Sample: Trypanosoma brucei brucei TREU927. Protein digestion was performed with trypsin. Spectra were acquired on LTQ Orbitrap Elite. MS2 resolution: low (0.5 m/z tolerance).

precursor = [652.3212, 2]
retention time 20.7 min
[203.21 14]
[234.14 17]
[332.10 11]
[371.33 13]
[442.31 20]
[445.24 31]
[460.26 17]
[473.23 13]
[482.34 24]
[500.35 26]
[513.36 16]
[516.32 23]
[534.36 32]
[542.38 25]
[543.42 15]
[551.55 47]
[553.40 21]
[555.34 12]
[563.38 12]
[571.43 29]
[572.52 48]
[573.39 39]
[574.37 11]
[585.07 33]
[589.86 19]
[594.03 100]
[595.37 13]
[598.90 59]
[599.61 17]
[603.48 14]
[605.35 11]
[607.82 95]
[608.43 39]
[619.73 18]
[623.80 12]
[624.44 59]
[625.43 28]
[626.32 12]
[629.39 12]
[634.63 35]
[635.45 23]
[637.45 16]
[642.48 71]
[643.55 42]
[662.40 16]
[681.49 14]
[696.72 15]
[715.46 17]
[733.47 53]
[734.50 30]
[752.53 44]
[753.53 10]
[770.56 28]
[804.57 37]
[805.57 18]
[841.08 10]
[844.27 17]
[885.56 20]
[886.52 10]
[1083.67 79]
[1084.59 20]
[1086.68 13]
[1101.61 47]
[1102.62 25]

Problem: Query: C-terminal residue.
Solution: Residue: alanine (A).

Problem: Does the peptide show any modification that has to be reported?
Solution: None.

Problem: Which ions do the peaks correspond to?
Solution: y2+ 203.21; b3+ 371.33; b4-H2O+ 482.34; b4+ 500.35; y5-H2O+ 516.32; y5+ 534.36; b11++ 551.55; b5-H2O+ 553.40; b5+ 571.43; y6+ 605.35; b6-H2O+ 624.44; b6+ 642.48; y7+ 662.40; b7-H2O+ 681.49; y8-H2O+ 715.46; y8+ 733.47; y8+ isotope 734.50; b8-H2O+ 752.53; b8+ 770.56; y9+ 804.57; y9+ isotope 805.57; b9+ 885.56; b9+ isotope 886.52; b11+ 1101.61; b11+ isotope 1102.62

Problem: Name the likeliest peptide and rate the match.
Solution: EKLEAAGADTDLA
Confidence in the match: 0.99

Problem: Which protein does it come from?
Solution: Uncharacterized protein (Tb11.02.0445, Q386L8), residues 109 to 121.

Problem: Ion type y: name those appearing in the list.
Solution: y2, y5, y6, y7, y8 and y9.

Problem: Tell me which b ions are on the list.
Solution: b3, b4, b5, b6, b8, b9 and b11.